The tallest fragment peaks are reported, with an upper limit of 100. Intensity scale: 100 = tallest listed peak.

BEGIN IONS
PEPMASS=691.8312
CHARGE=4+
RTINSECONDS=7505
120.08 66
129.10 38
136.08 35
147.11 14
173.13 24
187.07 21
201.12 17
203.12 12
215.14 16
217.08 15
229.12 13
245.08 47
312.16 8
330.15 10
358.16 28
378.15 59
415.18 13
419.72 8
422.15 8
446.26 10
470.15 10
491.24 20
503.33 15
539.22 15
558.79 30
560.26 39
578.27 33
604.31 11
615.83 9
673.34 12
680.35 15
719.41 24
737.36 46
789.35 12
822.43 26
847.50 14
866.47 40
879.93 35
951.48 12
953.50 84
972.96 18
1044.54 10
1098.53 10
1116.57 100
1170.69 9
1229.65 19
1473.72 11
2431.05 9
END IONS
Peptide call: M[+15.9949]VMISLEGEDGLDEIYSFSESLRK (80%); MVM[+15.9949]ISLEGEDGLDEIYSFSESLRK (15%)
From protein: X-ray repair cross-complementing protein 5 (XRCC5, P13010)
Position in protein: 210-233
Organism: Homo sapiens
Identified fragments (best match): 120.08 = imm F, 129.10 = y1-18, 136.08 = imm Y, 147.11 = y1, 173.13 = int IS-28, 187.07 = int EG, 201.12 = int IS, 217.08 = int SE, 229.12 = int LD, 245.08 = int ED, 358.16 = int LDE, 378.15 = b3, 415.18 = int EDGL, 491.24 = b4, 503.33 = y4, 558.79 = y9(2+), 560.26 = b5-18, 578.27 = b5, 673.34 = b6-18, 719.41 = y6, 737.36 = y12(2+), 866.47 = y7, 879.93 = y15(2+), 953.50 = y8, 972.96 = y17(2+), 1116.57 = y9, 1229.65 = y10, 1473.72 = y12

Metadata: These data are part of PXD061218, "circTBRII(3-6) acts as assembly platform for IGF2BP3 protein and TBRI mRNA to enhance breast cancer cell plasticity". The sample under study is from Homo sapiens. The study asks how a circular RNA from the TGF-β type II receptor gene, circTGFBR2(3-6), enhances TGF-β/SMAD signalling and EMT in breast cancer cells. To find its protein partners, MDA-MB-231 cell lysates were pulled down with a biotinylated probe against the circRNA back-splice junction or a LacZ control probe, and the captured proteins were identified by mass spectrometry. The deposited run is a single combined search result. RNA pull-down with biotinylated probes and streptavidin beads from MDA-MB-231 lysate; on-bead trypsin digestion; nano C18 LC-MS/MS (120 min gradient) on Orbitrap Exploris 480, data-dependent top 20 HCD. Sample details: strain: MDA-MB-231; material: cell lysate; extract: RNA pull-down with biotinylated antisense probe, on-bead tryptic digest. Cleaved with trypsin. Tandem mass spectra were obtained on Orbitrap Exploris 480 by means of HCD fragmentation.